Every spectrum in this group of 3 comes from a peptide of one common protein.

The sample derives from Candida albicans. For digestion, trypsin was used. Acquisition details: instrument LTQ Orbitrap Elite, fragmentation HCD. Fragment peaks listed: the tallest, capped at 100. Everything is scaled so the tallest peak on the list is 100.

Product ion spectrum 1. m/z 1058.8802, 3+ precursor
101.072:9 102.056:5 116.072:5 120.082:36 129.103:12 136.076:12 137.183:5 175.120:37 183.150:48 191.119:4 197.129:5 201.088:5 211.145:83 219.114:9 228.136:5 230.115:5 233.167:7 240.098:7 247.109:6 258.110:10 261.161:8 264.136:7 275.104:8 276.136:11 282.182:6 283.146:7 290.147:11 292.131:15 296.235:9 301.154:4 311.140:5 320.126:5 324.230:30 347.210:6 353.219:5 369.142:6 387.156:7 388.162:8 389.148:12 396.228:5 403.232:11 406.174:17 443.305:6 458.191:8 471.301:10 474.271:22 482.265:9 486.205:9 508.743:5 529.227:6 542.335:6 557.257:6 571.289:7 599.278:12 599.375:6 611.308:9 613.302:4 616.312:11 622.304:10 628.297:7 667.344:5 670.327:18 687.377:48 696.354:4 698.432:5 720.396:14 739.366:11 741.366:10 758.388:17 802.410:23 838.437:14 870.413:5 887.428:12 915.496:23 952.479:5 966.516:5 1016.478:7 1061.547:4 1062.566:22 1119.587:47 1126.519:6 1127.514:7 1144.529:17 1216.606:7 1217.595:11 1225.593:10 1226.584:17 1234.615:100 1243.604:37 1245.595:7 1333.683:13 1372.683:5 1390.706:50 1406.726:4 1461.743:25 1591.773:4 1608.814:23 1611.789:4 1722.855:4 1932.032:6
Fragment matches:
101.072 → a1
102.056 → immonium E
120.082 → immonium F
136.076 → immonium Y
175.120 → y1
183.150 → internal PL-CO
191.119 → internal FA-CO
197.129 → internal VP
201.088 → internal AE
211.145 → internal PL
219.114 → internal FA
228.136 → internal QV
230.115 → internal EQ-CO
233.167 → internal IF-CO
240.098 → internal EQ-H2O
258.110 → internal EQ
261.161 → internal IF
264.136 → a2
275.104 → b2-NH3
276.136 → internal FAG
282.182 → internal PLA
290.147 → y2
292.131 → b2
320.126 → internal N(deam)GF
324.230 → internal PLI
353.219 → internal PLAA
369.142 → internal EEQ-H2O
387.156 → internal EEQ
388.162 → b3-H2O
389.148 → b3-NH3
396.228 → internal NPLA
403.232 → y3
406.174 → b3
458.191 → internal AEEQ
471.301 → internal PLIF
474.271 → y4
482.265 → internal PLAAE
486.205 → b4-NH3
542.335 → internal PLIFA
611.308 → internal PLAAEE
616.312 → b5
667.344 → y12(2+)
670.327 → b6-NH3
687.377 → y6
741.366 → b7-NH3
758.388 → b7
802.410 → y7
870.413 → b8-NH3
887.428 → b8
915.496 → y8
966.516 → y18(2+)
1016.478 → b9
1062.566 → y9
1119.587 → y10
1126.519 → b10-H2O
1127.514 → b10-NH3
1144.529 → b10
1216.606 → y11-H2O
1217.595 → y11-NH3
1225.593 → b11-H2O
1226.584 → b11-NH3
1234.615 → y11
1243.604 → b11
1333.683 → y12
1372.683 → y13-H2O
1390.706 → y13
1461.743 → y14
1591.773 → y15-NH3
1608.814 → y15
1932.032 → y18
Sequence: QYNPLAAEEQVPLIFAGVN(deam)GFLDNVALDR
Probability: 99%

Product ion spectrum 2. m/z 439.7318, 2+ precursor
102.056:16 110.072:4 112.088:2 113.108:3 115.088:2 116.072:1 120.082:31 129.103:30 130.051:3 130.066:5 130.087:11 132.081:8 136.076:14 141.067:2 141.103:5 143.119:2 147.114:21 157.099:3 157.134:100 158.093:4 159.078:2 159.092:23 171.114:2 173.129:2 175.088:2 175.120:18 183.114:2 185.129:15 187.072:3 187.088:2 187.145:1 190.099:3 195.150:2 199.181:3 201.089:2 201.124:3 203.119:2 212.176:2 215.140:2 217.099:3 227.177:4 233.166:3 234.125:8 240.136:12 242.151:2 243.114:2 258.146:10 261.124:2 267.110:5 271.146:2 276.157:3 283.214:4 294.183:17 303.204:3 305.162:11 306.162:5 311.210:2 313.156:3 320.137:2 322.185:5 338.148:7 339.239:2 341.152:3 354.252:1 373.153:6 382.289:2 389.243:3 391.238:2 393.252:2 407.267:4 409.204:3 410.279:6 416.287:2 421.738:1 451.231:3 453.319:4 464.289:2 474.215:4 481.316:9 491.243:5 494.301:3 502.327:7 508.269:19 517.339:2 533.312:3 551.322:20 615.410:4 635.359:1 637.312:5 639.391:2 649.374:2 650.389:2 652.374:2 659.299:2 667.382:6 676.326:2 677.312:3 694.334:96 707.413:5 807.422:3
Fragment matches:
102.056 → immonium E
112.088 → immonium R-NH3
120.082 → immonium F
143.119 → internal IG-CO
157.134 → a2
158.093 → y1-NH3
159.078 → internal GE-CO
159.092 → immonium W
171.114 → internal IG
175.120 → y1
185.129 → b2
187.072 → internal GE
242.151 → b3
305.162 → y2-NH3
322.185 → y2
373.153 → internal GEW
491.243 → y3-NH3
508.269 → y3
637.312 → y4
676.326 → y5-H2O
677.312 → y5-NH3
694.334 → y5
807.422 → y6
Sequence: AIGEWFR
Probability: 99%

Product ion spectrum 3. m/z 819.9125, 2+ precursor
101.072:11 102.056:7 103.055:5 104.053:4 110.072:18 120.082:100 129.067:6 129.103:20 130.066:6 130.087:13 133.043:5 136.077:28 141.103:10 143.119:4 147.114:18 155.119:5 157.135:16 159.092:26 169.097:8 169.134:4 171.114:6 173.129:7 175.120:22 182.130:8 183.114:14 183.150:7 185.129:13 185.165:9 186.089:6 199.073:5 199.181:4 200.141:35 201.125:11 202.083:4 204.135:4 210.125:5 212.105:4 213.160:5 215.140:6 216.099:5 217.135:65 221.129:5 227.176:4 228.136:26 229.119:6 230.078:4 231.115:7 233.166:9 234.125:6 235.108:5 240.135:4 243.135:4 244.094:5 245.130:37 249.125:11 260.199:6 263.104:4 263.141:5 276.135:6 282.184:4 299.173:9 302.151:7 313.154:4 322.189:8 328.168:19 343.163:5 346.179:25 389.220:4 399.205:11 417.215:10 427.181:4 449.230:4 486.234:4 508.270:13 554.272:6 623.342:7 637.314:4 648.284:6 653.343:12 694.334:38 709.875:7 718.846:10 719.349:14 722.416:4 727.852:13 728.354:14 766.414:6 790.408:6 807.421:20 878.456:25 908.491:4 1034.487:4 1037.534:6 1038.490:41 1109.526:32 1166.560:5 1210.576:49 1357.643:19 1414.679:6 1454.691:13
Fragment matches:
102.056 → immonium E
120.082 → immonium F
133.043 → immonium C(cam)
157.135 → a2
159.092 → immonium W
175.120 → y1
185.129 → b2
282.184 → b3
322.189 → y2
328.168 → internal PFT-H2O
346.179 → internal PFT
417.215 → internal APFT
486.234 → internal IGEW
508.270 → y3
637.314 → y4
648.284 → internal PFTAC(cam)A
694.334 → y5
718.846 → y12-H2O(2+)
719.349 → y12-H2O(2+) isotope
727.852 → y12(2+)
728.354 → y12(2+) isotope
807.421 → y6
878.456 → y7
1038.490 → y8
1109.526 → y9
1210.576 → y10
1357.643 → y11
1454.691 → y12
Sequence: IAPFTAC(cam)AIGEWFR
Probability: 99%

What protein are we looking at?
ATP synthase subunit alpha (ATP1, A0A1D8PDC4).

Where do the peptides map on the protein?
IAPFTACAIGEWFR (283-296), AIGEWFR (290-296), QYNPLAAEEQVPLIFAGVNGFLDNVALDR (470-498).

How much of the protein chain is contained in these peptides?
8% (43 of 546 residues).